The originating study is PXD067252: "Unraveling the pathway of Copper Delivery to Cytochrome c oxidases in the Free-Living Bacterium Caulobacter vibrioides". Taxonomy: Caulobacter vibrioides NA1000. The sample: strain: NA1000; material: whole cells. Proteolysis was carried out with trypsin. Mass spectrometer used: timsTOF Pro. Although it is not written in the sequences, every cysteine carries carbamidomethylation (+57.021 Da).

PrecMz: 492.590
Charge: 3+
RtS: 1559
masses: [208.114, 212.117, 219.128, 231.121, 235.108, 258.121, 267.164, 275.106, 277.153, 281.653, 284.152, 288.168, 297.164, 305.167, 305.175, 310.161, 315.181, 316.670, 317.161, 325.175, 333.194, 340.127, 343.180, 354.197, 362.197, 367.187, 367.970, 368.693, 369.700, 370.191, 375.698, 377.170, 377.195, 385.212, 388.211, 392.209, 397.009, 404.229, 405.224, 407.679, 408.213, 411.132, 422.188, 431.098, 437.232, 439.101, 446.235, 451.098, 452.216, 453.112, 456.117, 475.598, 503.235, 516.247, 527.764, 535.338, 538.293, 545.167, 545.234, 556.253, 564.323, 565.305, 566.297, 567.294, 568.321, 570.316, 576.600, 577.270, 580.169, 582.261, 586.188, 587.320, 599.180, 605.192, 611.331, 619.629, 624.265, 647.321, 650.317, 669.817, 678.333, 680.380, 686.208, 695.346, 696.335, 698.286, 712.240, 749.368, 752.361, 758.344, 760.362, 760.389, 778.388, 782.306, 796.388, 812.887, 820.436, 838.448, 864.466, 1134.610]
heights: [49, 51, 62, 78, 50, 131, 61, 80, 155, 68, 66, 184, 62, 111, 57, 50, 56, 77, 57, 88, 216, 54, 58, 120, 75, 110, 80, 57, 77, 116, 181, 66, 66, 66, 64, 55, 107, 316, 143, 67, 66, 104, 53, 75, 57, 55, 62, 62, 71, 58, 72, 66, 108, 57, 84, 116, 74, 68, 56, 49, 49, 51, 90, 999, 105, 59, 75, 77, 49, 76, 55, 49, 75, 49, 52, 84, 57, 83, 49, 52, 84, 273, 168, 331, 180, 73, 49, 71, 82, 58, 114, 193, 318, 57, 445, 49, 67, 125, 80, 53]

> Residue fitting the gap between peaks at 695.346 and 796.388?
The observed gap, 101.042, agrees with the residue mass of threonine (T), 101.048.

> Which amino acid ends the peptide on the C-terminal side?
Lysine, symbol K.

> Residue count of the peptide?
Its length is 13 residues.

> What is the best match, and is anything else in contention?
KHGVSEGTIYAWK (99%)

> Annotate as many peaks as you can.
284.152 → y4^2+
305.175 → b3-H2O
315.181 → y2-H2O
333.194 → y2
404.229 → y3
405.224 → b4-NH3
446.235 → b9-H2O^2+
527.764 → y9^2+
567.294 → y4
678.333 → b7-NH3
680.380 → y5
695.346 → b7
778.388 → b8-H2O
796.388 → b8
820.436 → y7-H2O
838.448 → y7

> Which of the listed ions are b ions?
b7 and b8.